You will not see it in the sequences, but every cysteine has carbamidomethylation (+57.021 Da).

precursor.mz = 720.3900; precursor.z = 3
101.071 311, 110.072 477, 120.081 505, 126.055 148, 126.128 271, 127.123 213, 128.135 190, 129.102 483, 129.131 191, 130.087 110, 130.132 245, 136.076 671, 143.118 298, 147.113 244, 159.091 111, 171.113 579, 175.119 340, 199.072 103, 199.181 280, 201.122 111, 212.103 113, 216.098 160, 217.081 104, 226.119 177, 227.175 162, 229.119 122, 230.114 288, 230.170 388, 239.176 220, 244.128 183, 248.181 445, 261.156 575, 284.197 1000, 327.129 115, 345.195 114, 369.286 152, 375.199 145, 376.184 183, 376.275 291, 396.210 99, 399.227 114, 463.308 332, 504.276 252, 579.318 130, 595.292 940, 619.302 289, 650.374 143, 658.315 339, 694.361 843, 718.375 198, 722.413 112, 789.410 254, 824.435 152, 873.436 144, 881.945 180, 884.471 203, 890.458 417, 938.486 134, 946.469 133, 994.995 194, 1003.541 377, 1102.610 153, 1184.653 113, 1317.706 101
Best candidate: LGLLDTQTSQVLTAVDKDNK
ID confidence: 99%
Close rivals: -
Matched intensity: 39%
Bond coverage: 15 of 19
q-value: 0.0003
Peak annotations:
- 101.071: imm Q
- 129.102: y1-H2O
- 130.087: y1-NH3
- 143.118: a2
- 147.113: y1
- 171.113: b2
- 244.128: y2-NH3
- 261.156: y2
- 284.197: b3
- 376.184: y3
- 399.227: int(GLLD)
- 504.276: y4
- 619.302: y5
- 718.375: y6
- 789.410: y7
- 824.435: y15²⁺
- 873.436: y8-NH3
- 881.945: y16²⁺
- 890.458: y8
- 938.486: y17²⁺
- 1003.541: y9
- 1102.610: y10
- 1317.706: y12

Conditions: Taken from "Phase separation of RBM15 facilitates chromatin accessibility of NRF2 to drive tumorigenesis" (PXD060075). Species of origin: Homo sapiens. Cell lysates immunoprecipitated with indicated antibodies, separated by SDS-PAGE, Coomassie stained, in-gel digested, analysed by nano-HPLC MS/MS on a Q Exactive. Sample conditions: extract: immunoprecipitate, in-gel digest. Digest: trypsin. Fragment spectra were generated by HCD and measured on Q Exactive.